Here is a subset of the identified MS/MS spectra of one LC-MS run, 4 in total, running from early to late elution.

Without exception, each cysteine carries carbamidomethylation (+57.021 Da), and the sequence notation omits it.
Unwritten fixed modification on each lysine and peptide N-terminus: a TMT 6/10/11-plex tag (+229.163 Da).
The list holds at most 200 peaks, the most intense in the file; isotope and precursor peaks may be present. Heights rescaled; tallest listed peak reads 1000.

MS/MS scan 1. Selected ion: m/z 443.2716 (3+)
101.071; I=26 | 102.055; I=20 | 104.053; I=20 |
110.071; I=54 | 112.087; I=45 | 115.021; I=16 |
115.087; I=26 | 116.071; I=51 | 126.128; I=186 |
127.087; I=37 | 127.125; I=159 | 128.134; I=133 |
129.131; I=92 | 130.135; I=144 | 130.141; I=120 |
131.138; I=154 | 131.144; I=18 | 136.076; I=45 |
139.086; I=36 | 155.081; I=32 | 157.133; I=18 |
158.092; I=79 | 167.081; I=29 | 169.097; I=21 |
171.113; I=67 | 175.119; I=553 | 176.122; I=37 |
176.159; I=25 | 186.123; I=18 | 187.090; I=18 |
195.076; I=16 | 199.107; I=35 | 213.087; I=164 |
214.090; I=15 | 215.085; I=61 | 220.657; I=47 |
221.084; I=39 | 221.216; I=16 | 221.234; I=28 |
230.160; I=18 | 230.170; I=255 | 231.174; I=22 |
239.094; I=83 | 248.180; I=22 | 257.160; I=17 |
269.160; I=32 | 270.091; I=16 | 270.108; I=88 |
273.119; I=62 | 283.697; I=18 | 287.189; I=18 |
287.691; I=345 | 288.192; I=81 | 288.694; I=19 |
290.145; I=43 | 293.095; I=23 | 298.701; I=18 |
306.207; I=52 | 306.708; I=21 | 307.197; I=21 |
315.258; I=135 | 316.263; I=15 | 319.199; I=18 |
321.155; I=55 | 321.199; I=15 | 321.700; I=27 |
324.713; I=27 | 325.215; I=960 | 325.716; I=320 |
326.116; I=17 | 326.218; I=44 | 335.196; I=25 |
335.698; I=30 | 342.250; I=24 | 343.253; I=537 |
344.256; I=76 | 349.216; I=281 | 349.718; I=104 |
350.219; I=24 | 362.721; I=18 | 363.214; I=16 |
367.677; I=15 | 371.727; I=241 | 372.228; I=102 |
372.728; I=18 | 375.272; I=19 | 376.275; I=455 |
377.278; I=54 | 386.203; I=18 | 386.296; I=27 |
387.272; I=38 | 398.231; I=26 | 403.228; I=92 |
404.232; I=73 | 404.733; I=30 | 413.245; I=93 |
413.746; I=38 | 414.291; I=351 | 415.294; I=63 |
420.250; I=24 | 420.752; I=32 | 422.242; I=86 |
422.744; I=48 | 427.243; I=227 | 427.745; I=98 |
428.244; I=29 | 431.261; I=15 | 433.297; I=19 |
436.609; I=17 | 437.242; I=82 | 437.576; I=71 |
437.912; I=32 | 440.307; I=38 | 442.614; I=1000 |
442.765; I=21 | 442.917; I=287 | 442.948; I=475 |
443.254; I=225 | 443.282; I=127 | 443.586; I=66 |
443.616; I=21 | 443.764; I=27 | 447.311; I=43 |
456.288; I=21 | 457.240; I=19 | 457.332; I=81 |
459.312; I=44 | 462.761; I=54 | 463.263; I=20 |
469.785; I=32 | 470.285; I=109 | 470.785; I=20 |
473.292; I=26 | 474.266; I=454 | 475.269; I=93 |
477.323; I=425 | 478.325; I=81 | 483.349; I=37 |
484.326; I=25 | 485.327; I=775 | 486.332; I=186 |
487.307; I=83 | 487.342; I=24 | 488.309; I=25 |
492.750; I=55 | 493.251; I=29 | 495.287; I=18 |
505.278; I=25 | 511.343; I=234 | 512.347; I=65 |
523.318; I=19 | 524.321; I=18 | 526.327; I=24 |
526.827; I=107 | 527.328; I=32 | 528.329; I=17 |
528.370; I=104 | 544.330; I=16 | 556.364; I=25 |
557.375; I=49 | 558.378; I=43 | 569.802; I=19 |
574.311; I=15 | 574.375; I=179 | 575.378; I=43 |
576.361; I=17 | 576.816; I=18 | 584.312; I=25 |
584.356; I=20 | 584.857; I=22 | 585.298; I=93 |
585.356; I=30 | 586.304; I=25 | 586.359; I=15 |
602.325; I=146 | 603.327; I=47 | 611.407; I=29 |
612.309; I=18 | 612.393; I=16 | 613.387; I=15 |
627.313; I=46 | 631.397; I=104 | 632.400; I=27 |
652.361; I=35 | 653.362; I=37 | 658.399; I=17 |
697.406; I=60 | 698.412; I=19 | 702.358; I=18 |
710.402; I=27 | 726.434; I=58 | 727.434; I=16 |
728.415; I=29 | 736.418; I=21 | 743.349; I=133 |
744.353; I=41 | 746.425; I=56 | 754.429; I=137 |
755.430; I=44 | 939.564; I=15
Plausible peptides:
1) IAAPN[+0.9840]GPTK [0.99]
Share of listed intensity explained: 36%; Bonds covered: 8 of 8; Species: Oceanidesulfovibrio marinus
Interpreted peaks: 126.13 reporter | 127.13 reporter | 128.13 reporter | 129.13 reporter | 130.14 reporter | 130.14 reporter | 131.14 reporter | 131.14 reporter | 230.16 y2-H2O^2 | 230.17 cleaved tag | 231.17 cleaved tag iso1 | 270.11 internal PN[+0.9840]G | 287.69 y3^2 | 288.19 y3^2 iso1 | 288.69 y3^2 iso2 | 307.20 y4-H2O^2 | 315.26 a1 | 316.26 a1 iso1 | 343.25 b1 | 344.26 b1 iso1 | 376.28 y1 | 377.28 y1 iso1 | 386.30 a2 | 414.29 b2 | 415.29 b2 iso1 | 422.24 y6^2 | 422.74 y6^2 iso1 | 457.33 a3 | 459.31 y2-H2O | 477.32 y2 | 478.33 y2 iso1 | 485.33 b3 | 486.33 b3 iso1 | 556.36 y3-H2O | 574.38 y3 | 575.38 y3 iso1 | 613.39 y4-H2O | 631.40 y4 | 632.40 y4 iso1 | 697.41 b5 | 698.41 b5 iso1 | 726.43 a6 | 727.43 a6 iso1 | 728.42 y5-H2O | 736.42 b6-H2O | 746.43 y5 | 754.43 b6 | 755.43 b6 iso1

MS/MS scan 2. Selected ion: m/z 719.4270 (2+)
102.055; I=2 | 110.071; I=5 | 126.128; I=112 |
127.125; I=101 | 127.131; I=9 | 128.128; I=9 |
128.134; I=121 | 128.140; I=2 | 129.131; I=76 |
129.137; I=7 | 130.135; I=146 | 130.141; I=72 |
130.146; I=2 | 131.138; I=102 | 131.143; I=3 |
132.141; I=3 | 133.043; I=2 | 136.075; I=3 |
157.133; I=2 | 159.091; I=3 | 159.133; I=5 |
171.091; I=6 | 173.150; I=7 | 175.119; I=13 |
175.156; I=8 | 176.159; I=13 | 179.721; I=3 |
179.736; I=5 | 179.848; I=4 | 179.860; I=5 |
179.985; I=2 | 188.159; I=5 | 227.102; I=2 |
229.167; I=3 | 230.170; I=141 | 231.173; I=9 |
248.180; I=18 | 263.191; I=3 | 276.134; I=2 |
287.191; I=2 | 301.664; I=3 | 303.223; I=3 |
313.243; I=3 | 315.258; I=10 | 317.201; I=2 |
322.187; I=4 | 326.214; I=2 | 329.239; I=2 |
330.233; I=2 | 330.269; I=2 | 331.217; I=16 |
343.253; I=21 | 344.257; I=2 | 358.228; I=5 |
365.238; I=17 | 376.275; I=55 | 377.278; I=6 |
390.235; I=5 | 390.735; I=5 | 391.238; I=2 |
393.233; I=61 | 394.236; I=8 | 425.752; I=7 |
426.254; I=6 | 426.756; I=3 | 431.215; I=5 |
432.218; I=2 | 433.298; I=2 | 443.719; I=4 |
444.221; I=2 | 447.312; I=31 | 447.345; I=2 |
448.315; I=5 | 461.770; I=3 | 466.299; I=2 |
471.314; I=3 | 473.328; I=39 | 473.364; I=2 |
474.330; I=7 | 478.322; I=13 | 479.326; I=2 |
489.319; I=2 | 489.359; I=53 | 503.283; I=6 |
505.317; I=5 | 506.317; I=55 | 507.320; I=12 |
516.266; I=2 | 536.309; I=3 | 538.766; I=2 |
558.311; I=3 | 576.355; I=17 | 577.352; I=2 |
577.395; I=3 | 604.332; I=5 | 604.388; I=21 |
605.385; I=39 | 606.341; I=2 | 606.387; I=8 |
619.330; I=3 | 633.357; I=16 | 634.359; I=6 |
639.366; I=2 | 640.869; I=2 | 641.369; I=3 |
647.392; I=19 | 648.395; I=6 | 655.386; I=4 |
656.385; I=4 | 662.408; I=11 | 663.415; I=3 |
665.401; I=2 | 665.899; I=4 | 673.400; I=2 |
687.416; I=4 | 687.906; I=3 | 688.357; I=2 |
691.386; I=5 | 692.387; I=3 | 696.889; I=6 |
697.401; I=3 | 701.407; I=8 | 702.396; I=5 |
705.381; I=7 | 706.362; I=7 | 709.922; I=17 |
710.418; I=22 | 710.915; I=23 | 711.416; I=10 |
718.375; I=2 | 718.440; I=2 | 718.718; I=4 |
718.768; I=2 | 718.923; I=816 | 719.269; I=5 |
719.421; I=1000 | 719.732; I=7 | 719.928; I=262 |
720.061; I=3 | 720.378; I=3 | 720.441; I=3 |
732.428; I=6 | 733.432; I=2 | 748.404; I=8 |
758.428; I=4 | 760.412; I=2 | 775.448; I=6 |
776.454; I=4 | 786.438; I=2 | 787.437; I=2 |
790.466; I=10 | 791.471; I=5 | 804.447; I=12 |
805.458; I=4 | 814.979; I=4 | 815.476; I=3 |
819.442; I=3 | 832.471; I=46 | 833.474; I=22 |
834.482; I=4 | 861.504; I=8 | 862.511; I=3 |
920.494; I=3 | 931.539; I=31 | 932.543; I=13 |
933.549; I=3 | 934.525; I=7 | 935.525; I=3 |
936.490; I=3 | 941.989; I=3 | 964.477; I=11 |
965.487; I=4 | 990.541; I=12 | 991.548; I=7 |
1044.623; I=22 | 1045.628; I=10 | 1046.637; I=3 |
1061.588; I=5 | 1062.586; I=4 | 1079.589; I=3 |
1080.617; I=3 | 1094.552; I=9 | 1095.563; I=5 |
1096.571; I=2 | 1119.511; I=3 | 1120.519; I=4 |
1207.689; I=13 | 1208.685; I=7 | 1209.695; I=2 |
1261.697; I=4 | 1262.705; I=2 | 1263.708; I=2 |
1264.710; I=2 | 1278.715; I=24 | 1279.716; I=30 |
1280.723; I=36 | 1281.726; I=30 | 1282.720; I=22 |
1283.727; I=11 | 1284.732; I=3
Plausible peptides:
1) YIVGQAEAK selected as M+1 [0.90]
Share of listed intensity explained: 81%; Bonds covered: 8 of 8; Species: Oceanidesulfovibrio marinus
Interpreted peaks: 102.06 imm(E) | 126.13 reporter | 127.13 reporter | 127.13 reporter | 128.13 reporter | 128.13 reporter | 128.14 reporter | 129.13 reporter | 129.14 reporter | 130.14 reporter | 130.14 reporter | 130.15 reporter | 131.14 reporter | 131.14 reporter | 132.14 reporter iso1 | 136.08 imm(Y) | 230.17 cleaved tag | 231.17 cleaved tag iso1 | 365.24 a1 | 376.28 y1 | 377.28 y1 iso1 | 393.23 b1 | 394.24 b1 iso1 | 447.31 y2 | 448.32 y2 iso1 | 478.32 a2 | 479.33 a2 iso1 | 506.32 b2 | 507.32 b2 iso1 | 576.36 y3 | 577.40 a3 | 605.39 b3 | 606.39 b3 iso1 | 647.39 y4 | 648.40 y4 iso1 | 662.41 b4 | 663.42 b4 iso1 | 709.92 prec-H2O^2 | 710.42 prec-NH3^2 | 710.92 prec-NH3^2 iso1 | 711.42 prec-NH3^2 iso2 | 718.92 prec^2 | 719.42 prec^2 iso1 | 719.93 prec^2 iso2 | 758.43 y5-NH3 | 775.45 y5 | 776.45 y5 iso1 | 790.47 b5 | 791.47 b5 iso1 | 832.47 y6 | 833.47 y6 iso1 | 834.48 y6 iso2 | 861.50 b6 | 862.51 b6 iso1 | 931.54 y7 | 932.54 y7 iso1 | 933.55 y7 iso2 | 990.54 b7 | 991.55 b7 iso1 | 1044.62 y8 | 1045.63 y8 iso1 | 1046.64 y8 iso2 | 1061.59 b8 | 1062.59 b8 iso1

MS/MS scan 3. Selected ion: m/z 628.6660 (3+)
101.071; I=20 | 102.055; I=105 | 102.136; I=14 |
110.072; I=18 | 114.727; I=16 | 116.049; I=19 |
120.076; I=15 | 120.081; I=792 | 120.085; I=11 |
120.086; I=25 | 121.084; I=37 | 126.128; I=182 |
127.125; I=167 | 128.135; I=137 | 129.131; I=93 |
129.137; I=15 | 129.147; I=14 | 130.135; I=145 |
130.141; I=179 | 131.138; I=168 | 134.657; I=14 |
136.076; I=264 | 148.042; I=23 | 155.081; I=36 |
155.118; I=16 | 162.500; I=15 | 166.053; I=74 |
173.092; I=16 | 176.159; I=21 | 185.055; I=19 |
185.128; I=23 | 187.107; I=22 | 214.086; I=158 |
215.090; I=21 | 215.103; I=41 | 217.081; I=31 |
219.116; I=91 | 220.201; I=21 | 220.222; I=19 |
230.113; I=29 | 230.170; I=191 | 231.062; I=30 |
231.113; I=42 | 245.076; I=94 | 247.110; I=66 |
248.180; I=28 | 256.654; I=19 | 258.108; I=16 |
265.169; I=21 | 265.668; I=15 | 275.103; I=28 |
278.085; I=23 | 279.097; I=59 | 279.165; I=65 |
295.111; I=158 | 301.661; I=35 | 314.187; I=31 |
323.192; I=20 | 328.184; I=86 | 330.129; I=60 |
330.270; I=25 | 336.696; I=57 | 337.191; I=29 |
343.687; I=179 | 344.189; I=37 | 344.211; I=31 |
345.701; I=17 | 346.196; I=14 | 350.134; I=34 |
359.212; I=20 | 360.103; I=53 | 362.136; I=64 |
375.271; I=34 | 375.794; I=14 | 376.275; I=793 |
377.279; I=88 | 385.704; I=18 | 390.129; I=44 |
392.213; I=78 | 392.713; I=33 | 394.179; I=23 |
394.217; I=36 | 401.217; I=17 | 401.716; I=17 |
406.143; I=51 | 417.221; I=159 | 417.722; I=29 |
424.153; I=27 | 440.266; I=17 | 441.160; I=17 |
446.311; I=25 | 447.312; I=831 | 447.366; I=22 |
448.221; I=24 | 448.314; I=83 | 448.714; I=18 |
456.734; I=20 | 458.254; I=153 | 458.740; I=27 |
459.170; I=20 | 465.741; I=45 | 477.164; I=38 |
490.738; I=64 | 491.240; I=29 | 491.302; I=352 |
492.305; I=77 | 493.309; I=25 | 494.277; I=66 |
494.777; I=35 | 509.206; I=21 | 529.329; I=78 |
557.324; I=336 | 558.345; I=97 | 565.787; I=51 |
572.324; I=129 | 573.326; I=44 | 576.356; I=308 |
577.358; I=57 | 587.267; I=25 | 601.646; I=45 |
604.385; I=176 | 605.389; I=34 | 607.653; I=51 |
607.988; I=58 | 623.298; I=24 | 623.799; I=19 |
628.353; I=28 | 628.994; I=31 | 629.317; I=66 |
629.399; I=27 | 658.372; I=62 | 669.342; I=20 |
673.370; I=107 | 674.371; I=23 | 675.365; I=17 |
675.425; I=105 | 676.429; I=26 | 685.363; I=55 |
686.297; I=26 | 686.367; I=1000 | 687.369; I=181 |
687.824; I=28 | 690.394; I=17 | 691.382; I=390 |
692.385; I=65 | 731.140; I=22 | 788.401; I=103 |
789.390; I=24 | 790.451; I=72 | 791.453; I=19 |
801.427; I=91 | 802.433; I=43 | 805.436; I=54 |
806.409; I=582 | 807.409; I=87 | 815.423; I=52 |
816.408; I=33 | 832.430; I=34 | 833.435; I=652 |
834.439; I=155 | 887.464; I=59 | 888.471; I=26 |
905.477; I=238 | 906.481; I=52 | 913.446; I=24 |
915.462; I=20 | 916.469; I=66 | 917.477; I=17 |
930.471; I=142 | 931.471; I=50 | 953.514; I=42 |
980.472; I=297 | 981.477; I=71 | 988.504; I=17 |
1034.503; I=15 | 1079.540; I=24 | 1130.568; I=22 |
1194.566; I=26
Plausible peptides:
1) EVNTQEYDALDK selected as M+1 [0.99]
Share of listed intensity explained: 27%; Bonds covered: 10 of 11; Species: Oceanidesulfovibrio marinus
Interpreted peaks: 101.07 imm(Q) | 102.06 imm(E) | 126.13 reporter | 127.13 reporter | 128.14 reporter | 129.13 reporter | 129.14 reporter | 130.14 reporter | 130.14 reporter | 131.14 reporter | 136.08 imm(Y) | 230.17 cleaved tag | 359.21 b1 | 376.28 y1 | 377.28 y1 iso1 | 440.27 b2-H2O | 491.30 y2 | 492.31 y2 iso1 | 493.31 y2 iso2 | 572.32 b3 | 573.33 b3 iso1 | 604.39 y3 | 605.39 y3 iso1 | 673.37 b4 | 674.37 b4 iso1 | 675.43 y4 | 676.43 y4 iso1 | 790.45 y5 | 791.45 y5 iso1 | 801.43 b5 | 802.43 b5 iso1 | 913.45 b6-NH3 | 930.47 b6 | 931.47 b6 iso1 | 953.51 y6

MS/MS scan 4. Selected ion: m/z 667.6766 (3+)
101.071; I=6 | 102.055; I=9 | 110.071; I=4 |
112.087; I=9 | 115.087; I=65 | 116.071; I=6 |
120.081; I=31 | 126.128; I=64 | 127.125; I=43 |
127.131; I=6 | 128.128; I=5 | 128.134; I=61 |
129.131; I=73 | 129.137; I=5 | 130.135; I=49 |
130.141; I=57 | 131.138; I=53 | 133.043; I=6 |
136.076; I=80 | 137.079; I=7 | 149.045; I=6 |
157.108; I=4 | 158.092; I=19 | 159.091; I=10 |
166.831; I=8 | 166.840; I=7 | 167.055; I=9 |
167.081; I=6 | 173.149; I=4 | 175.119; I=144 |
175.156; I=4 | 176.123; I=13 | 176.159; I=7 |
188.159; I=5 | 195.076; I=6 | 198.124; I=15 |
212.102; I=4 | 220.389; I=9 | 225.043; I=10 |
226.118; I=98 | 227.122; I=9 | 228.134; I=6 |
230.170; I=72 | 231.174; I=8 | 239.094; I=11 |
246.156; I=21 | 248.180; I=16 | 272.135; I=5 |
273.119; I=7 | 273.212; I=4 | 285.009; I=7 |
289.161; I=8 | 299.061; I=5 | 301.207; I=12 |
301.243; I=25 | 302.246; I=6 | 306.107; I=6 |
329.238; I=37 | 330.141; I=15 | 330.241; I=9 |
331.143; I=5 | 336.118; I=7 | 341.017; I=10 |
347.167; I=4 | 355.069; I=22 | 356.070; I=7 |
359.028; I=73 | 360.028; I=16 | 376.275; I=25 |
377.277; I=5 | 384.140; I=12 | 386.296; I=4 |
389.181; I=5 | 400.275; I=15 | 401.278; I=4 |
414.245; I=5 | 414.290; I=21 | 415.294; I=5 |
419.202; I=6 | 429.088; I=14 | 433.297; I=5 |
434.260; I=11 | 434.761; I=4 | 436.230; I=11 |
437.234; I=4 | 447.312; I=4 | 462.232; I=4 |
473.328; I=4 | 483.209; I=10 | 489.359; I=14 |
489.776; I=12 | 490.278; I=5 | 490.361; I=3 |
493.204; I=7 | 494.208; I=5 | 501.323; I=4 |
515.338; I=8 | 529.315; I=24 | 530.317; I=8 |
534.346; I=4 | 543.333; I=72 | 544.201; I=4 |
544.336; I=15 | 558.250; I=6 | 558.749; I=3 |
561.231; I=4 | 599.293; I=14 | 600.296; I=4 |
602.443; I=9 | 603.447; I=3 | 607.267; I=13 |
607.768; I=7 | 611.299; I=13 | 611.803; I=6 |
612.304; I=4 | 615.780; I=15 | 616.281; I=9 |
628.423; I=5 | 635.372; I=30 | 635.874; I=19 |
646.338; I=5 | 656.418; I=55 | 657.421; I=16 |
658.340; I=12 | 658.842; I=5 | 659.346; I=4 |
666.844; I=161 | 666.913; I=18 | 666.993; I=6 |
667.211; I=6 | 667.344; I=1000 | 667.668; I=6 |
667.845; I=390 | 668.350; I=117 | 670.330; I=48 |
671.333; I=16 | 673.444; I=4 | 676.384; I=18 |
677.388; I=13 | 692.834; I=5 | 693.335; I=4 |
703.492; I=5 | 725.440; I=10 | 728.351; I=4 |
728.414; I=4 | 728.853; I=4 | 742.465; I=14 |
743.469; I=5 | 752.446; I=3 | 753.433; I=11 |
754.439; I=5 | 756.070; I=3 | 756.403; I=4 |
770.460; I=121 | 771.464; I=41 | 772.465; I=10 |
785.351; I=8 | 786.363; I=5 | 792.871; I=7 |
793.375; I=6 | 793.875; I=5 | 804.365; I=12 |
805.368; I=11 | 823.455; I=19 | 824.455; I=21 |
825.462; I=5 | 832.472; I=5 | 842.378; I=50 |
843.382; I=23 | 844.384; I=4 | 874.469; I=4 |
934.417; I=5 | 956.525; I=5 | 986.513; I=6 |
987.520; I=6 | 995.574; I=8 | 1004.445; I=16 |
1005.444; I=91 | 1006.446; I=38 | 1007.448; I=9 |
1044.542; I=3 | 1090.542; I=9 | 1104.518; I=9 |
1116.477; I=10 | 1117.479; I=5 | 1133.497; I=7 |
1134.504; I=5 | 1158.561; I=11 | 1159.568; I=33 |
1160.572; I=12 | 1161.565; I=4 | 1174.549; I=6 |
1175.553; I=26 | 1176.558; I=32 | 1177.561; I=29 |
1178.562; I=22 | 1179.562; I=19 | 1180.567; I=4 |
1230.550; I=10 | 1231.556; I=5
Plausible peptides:
1) AIELNPQYGDAYFNR selected as M+1 [0.99]
Share of listed intensity explained: 59%; Bonds covered: 14 of 14; Species: Oceanidesulfovibrio marinus
Interpreted peaks: 101.07 imm(Q) | 102.06 imm(E) | 112.09 imm(R-NH3) | 120.08 imm(F) | 126.13 reporter | 127.13 reporter | 127.13 reporter | 128.13 reporter | 128.13 reporter | 129.13 reporter | 129.14 reporter | 130.14 reporter | 130.14 reporter | 131.14 reporter | 136.08 imm(Y) | 137.08 imm(Y) iso1 | 157.11 y1-H2O | 158.09 y1-NH3 | 175.12 y1 | 176.12 y1 iso1 | 198.12 internal PQ-CO | 212.10 internal NP | 226.12 internal PQ | 227.12 internal PQ iso1 | 228.13 internal LN | 230.17 cleaved tag | 231.17 cleaved tag iso1 | 272.14 y2-NH3 | 273.21 a1 | 289.16 y2 | 301.21 b1 | 336.12 internal YGD | 386.30 a2 | 389.18 internal PQY | 414.29 b2 | 415.29 b2 iso1 | 419.20 y3-NH3 | 436.23 y3 | 437.23 y3 iso1 | 515.34 a3 | 543.33 b3 | 544.34 b3 iso1 | 558.25 y9-H2O^2 | 558.75 y9-H2O^2 iso1 | 561.23 internal PQYGD | 599.29 y4 | 600.30 y4 iso1 | 607.27 y10-NH3^2 | 607.77 y10-NH3^2 iso1 | 615.78 y10^2 | 616.28 y10^2 iso1 | 628.42 a4 | 656.42 b4 | 657.42 b4 iso1 | 667.34 prec^3 | 670.33 y5 | 671.33 y5 iso1 | 742.47 a5 | 743.47 a5 iso1 | 752.45 b5-H2O | 753.43 b5-NH3 | 754.44 b5-NH3 iso1 | 770.46 b5 | 771.46 b5 iso1 | 772.47 b5 iso2 | 785.35 y6 | 842.38 y7 | 843.38 y7 iso1 | 844.38 y7 iso2 | 995.57 b7 | 1005.44 y8 | 1006.45 y8 iso1 | 1007.45 y8 iso2 | 1116.48 y9-NH3 | 1117.48 y9-NH3 iso1 | 1133.50 y9 | 1134.50 y9 iso1 | 1230.55 y10 | 1231.56 y10 iso1

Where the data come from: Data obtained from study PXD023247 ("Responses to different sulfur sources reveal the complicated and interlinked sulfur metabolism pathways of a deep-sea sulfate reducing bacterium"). Sample species: Oceanidesulfovibrio marinus. Cells lysed by sonication in 8 M urea; reduced, alkylated, trypsin digested; TMT labelled, pooled; high-pH reverse-phase fractionation; nanoLC-MS/MS on Q Exactive Plus, NSI positive mode, data-dependent acquisition. Experimental condition: run type: fraction series; strain: CS1; material: cells. Digestion enzyme: trypsin. Mass spectrometer: Q Exactive Plus. Fragmentation method: HCD.